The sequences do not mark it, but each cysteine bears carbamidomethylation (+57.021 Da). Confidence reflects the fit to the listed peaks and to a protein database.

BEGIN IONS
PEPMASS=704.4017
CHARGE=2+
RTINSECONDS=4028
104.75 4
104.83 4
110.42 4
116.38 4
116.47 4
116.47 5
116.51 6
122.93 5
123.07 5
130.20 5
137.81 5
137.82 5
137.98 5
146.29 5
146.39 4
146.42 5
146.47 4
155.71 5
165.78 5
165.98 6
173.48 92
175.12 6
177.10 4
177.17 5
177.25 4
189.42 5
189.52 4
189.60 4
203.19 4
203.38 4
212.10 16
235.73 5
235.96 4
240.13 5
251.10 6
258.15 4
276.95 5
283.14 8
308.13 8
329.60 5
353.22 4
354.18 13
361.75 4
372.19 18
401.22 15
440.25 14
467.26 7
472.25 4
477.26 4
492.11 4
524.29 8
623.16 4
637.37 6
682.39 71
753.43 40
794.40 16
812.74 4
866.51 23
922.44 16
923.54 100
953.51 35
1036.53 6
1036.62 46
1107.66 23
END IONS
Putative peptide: AGTAALGLAPLAPER
Probability correct: 99%
Other candidates: none close
Calculated mass: 1406.7882 Da | Error: +0.5 ppm | Share of listed intensity explained: 52% | Cleavages seen: 9 of 14 | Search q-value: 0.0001 | Order not shown by the fragments: A1-A4, P10-L11, P13-E14
Fragment ions:
* 175.12 = y1
* 212.10 = b3-H2O
* 283.14 = b4-H2O
* 353.22 = internal-APLA
* 354.18 = b5-H2O
* 372.19 = b5
* 401.22 = y3
* 467.26 = b6-H2O
* 472.25 = y4
* 524.29 = b7-H2O
* 637.37 = b8-H2O
* 682.39 = y6
* 753.43 = y7
* 866.51 = y8
* 923.54 = y9
* 1036.62 = y10
* 1107.66 = y11

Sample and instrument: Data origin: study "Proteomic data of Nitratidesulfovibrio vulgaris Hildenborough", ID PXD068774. In terms of species, the sample is from Nitratidesulfovibrio vulgaris str. Hildenborough. The study examines how the sulfonamide antibiotic sulfamethoxazole (SMX) affects the physiology and proteome of the sulfate-reducing bacterium Nitratidesulfovibrio vulgaris Hildenborough, which transforms SMX anaerobically. Triplicate cultures grown on hydrogen plus acetate with sulfate, with or without 100 µM SMX, and SMX cultures grown with lactate and sulfate were harvested in stationary phase for label-free shotgun proteomics. Sample details: strain: Hildenborough DSM 644; material: whole cell pellet; treatment: no sulfamethoxazole; dose: 0 µM; medium: hydrogen, acetate, sulfate; time: day 31, late stationary phase; extract: tryptic digest of crude extract. Enzyme used for proteolysis: trypsin. Acquired on Orbitrap Fusion with HCD.